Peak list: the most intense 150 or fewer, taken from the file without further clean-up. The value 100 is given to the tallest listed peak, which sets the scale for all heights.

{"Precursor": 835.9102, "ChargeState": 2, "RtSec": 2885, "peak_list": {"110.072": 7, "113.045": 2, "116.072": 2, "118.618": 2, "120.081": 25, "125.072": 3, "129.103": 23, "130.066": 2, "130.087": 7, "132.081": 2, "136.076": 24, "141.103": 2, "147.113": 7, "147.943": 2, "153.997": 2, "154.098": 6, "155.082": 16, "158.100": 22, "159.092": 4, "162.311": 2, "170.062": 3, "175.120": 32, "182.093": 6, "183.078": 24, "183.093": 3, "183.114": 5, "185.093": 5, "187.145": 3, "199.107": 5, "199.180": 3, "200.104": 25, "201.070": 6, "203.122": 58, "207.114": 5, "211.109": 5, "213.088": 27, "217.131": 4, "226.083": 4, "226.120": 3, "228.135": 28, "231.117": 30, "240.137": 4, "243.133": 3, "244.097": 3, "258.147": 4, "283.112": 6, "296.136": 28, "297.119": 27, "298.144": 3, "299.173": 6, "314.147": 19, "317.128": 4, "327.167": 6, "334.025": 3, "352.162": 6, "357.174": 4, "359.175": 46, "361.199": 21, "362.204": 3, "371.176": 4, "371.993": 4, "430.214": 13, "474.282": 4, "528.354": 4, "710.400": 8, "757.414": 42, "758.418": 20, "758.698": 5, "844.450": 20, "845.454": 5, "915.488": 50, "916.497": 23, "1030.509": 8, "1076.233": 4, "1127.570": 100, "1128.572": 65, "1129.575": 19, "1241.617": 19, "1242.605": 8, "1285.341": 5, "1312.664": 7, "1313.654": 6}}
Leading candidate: MVQANPDASPWLWR
Estimated confidence: 99%
PTMs: none
Formula: C76H111N21O20S
Monoisotopic mass: 1669.8035 Da
Mass error: +1.4 ppm
Protein's organism: Homo sapiens
Labelled peaks: 159.09 immonium W, 175.12 y1+, 185.09 int SP, 200.10 int QA, 203.12 a2+, 213.09 int PD, 228.14 int VQ, 231.12 b2+, 299.17 int VQA, 314.15 int QAN, 359.18 b3+, 361.20 y2+, 362.20 y2+ M+1, 371.18 int SPW, 430.21 b4+, 474.28 y3+, 757.41 y5+, 758.42 y5+ M+1, 844.45 y6+, 845.45 y6+ M+1, 915.49 y7+, 916.50 y7+ M+1, 1030.51 y8+, 1127.57 y9+, 1128.57 y9+ M+1, 1129.58 y9+ M+2, 1241.62 y10+, 1312.66 y11+

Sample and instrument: Taxonomy: Homo sapiens. The experiment used HCD for fragmentation.